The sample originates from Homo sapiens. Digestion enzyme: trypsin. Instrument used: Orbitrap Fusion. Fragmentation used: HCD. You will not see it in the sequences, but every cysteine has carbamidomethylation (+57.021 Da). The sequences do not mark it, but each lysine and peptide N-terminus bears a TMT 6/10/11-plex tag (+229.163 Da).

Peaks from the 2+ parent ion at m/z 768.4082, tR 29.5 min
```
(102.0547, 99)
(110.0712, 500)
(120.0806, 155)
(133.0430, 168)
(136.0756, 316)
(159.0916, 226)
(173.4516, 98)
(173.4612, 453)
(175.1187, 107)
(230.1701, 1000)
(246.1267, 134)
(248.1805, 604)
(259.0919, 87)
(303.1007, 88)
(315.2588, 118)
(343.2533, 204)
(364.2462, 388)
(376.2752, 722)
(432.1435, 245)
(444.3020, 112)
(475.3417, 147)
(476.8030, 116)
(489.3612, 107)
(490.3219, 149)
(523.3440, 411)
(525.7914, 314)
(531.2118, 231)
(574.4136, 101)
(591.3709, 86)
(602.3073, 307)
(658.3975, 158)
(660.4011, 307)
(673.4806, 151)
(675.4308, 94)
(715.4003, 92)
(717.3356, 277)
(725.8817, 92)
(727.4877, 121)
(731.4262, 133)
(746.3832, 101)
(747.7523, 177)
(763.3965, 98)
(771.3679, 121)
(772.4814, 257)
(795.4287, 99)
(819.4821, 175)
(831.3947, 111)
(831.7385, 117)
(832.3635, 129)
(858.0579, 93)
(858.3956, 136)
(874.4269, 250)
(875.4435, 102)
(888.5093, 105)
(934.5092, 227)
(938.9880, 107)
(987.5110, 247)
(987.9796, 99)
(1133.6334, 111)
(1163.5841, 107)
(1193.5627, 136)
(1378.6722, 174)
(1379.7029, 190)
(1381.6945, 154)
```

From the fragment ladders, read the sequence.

The precursor ion (m/z 768.4082, charge 2+) has a neutral mass of 1534.802 Da.

y fragments, read from the C-terminus, starting with one water and one proton (19.018):
y1 175.1187: +156.1009 = R
y? 602.3073: +427.1886 = residues not identified by this step
y? 717.3356: +115.0283 = D
y? 832.3635: +115.0279 = perhaps D
y? 1193.5627: +361.1992 = residues not identified by this step
Between the last y ion and the whole peptide (MH+): 342.25 = L/I with the terminal +229.16

Here is the b series, read from the N-terminus and starting from a proton (1.007):
b1 343.2533: +342.2460 = L/I with the terminal +229.16
b2 444.3020: +101.0487 = T
b3 591.3709: +147.0689 = F
b5 819.4821: +228.1112 = possibly D + L/I, or E + V, or M + P (order not shown)
b6 934.5092: +115.0271 = D

Joining the ladders at b 591.3709 and y 832.3635: 113.08 = L/I

Putting the steps together: LTFL[115.0279]D[427.1886]R. This is not a full sequence. Each L may be isoleucine.

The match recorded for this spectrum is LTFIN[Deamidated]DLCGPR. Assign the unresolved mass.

- N[Deamidated]: calculated 115.027, observed 115.0279
- LC[Carbamidomethyl]GP: calculated 427.189, observed 427.1886
Whole peptide: calculated 1534.802 Da, measured 1534.802.

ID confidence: near certain, 99%
Marked peaks: 175.12 y1; 602.31 y5; 717.34 y6; 832.36 y7; 1193.56 y10; 343.25 b1; 444.30 b2; 591.37 b3; 819.48 b5; 934.51 b6; 315.26 a1; 120.08 F immonium; 133.04 C(cam) immonium; 230.17 tag ion